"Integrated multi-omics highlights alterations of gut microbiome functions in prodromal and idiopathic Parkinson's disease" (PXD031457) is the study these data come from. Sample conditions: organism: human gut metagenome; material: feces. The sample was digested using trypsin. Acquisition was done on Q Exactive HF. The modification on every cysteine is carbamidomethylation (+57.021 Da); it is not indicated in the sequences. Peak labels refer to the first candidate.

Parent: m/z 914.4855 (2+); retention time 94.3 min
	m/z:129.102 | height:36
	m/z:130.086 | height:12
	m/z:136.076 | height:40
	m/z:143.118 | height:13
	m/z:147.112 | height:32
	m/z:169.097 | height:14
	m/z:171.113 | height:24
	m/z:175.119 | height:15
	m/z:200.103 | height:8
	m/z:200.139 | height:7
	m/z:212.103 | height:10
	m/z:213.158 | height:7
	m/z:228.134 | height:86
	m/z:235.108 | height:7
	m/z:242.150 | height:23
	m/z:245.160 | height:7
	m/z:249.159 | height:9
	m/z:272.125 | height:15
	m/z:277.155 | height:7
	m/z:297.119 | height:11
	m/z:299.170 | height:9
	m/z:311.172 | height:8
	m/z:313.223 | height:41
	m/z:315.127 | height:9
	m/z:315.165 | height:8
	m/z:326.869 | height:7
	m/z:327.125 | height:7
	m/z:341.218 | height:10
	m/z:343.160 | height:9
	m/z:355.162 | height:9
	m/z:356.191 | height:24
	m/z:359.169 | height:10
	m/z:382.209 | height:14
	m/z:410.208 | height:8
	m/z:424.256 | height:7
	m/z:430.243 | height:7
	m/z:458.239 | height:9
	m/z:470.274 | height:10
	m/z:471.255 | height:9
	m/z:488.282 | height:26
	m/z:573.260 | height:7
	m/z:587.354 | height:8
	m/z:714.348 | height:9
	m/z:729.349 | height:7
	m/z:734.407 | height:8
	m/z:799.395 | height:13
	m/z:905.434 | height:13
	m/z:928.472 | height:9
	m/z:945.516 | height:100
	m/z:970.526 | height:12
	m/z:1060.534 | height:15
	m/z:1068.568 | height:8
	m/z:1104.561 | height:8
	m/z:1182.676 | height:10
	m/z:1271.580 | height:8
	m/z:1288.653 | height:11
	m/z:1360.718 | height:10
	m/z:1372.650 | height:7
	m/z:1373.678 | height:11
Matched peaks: 147.112 (y1) | 488.282 (y4) | 587.354 (y5) | 945.516 (y8) | 1060.534 (y9) | 1288.653 (y11) | 171.113 (b2) | 228.134 (b3) | 341.218 (b4) | 129.102 (y1-H2O) | 130.086 (y1-NH3) | 470.274 (y4-H2O) | 471.255 (y4-NH3) | 143.118 (a2) | 200.139 (a3) | 313.223 (a4) | 200.103 (int(QA)) | 212.103 (int(PN)) | 242.150 (int(LQ)) | 299.170 (int(GLQ)) | 315.127 (int(QAD)) | 327.125 (int(DPN)) | 356.191 (int(GGLQ)) | 359.169 (int(PNF)) | 458.239 (int(PNFV))
Ranking:
1) IGGLQADIDPNFVQNVK (prob. 0.99)
Mods: none; Molecular formula: C81H130N22O26; Calculated mass: 1826.9527 Da; Mass error: +2.1 ppm; Explained intensity: 61%; Precursor neutral mass: 1826.956 Da; Residues the ladder does not order: I1-G2, Q5-A6, D7-I8, P10-F12, Q14-V16